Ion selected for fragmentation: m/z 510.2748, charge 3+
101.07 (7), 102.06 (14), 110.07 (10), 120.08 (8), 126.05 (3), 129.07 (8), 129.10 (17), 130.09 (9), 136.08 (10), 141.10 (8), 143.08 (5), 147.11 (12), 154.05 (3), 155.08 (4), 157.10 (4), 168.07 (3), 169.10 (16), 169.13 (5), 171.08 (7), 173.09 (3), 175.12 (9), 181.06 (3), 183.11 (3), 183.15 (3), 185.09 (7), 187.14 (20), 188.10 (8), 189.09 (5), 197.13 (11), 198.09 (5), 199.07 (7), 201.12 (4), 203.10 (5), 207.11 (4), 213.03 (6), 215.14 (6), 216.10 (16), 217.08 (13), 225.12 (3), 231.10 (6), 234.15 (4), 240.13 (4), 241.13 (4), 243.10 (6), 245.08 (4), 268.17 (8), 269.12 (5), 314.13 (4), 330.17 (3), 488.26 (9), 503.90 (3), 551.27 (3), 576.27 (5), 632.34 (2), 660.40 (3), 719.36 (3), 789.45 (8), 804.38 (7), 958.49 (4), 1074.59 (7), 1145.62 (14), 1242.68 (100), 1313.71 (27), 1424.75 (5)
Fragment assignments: 175.12 is y1, 488.26 is y8^2+, 1074.59 is y9, 1145.62 is y10, 1242.68 is y11, 1313.71 is y12, 216.10 is b2, 958.49 is y8-17, 198.09 is b2-18, 199.07 is b2-17, 269.12 is b3-18, 188.10 is a2, 240.13 is int APA, 268.17 is int PAV, 102.06 is imm. E
Candidates:
  NTAPAVTIETERAR 99%
Modifications: none; Elemental formula: C63H109N21O23; Error: +1.3 ppm; From protein: Nebulin isoform X1 (neb, A0AC58GGB3); Location: 4654-4667; Species: Danio rerio; Residues whose order the peaks leave open: N1-T2, T7-A13

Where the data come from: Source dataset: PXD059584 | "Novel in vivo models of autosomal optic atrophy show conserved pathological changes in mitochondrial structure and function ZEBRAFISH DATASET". The sample was sourced from Danio rerio. The sample: material: larval heads. Proteins were proteolysed with trypsin. The spectra were recorded on Q Exactive. These are deconvoluted peaks, so an ion of higher charge, the precursor included, can appear at its 1+ m/z.